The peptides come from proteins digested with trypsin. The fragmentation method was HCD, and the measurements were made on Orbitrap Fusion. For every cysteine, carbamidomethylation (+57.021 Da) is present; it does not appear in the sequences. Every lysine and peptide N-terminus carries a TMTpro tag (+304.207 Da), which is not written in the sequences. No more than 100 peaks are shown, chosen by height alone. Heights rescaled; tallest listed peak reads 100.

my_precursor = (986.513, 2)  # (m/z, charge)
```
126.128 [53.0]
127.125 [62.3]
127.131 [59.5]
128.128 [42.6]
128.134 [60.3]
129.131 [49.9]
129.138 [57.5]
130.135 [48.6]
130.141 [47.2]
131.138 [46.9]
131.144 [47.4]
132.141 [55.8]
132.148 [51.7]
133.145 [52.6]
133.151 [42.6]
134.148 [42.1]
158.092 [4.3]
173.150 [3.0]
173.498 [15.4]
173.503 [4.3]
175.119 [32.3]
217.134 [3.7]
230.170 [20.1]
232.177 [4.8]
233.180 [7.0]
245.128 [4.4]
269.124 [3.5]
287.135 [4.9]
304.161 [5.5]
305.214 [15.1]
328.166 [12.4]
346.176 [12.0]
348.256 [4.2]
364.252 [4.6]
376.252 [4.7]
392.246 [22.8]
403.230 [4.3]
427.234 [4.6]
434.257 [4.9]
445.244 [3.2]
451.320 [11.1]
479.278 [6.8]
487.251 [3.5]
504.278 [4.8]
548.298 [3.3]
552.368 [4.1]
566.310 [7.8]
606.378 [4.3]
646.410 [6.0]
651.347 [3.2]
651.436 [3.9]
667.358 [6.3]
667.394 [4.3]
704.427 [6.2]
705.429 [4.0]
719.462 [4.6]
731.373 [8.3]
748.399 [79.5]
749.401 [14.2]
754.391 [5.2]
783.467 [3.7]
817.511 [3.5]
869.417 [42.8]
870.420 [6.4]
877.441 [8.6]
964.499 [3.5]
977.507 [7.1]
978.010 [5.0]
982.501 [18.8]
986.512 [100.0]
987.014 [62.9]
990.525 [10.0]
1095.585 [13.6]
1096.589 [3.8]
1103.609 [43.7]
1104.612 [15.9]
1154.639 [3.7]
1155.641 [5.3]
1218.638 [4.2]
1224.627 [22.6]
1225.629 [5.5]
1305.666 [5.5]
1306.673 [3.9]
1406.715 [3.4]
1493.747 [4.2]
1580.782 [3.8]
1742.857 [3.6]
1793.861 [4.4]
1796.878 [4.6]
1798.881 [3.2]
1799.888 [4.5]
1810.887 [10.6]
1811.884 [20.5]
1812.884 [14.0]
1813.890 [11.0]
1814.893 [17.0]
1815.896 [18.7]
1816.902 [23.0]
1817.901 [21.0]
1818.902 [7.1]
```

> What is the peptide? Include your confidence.
SSSTSDILEPFTVER
Confidence in the match: firm, 99%

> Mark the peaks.
175.119 [y1], 304.161 [y2], 403.230 [y3], 504.278 [y4], 651.347 [y5], 748.399 [y6], 877.441 [y7], 990.525 [y8], 1103.609 [y9], 1218.638 [y10], 1305.666 [y11], 1406.715 [y12], 1493.747 [y13], 1580.782 [y14], 392.246 [b1], 479.278 [b2], 566.310 [b3], 667.358 [b4], 754.391 [b5], 869.417 [b6], 982.501 [b7], 1095.585 [b8], 1224.627 [b9], 158.092 [y1-NH3], 287.135 [y2-NH3], 487.251 [y4-NH3], 731.373 [y6-NH3], 548.298 [b3-H2O], 964.499 [b7-H2O], 364.252 [a1], 977.507 [parent-H2O(2+)], 986.512 [parent(2+)], 217.134 [internal-PF-CO], 245.128 [internal-PF], 328.166 [internal-PFT-H2O], 346.176 [internal-PFT], 445.244 [internal-PFTV], 305.214 [cleaved tag], 126.128 [tag reporter], 127.125 [tag reporter], 127.131 [tag reporter], 128.128 [tag reporter], 128.134 [tag reporter], 129.131 [tag reporter], 129.138 [tag reporter], 130.135 [tag reporter], 130.141 [tag reporter], 131.138 [tag reporter], 131.144 [tag reporter], 132.141 [tag reporter], 132.148 [tag reporter], 133.145 [tag reporter], 133.151 [tag reporter], 134.148 [tag reporter], 749.401 [y6 iso1], 870.420 [b6 iso1], 978.010 [parent-H2O(2+) iso1], 987.014 [parent(2+) iso1], 1096.589 [b8 iso1], 1104.612 [y9 iso1], 1225.629 [b9 iso1], 1306.673 [y11 iso1]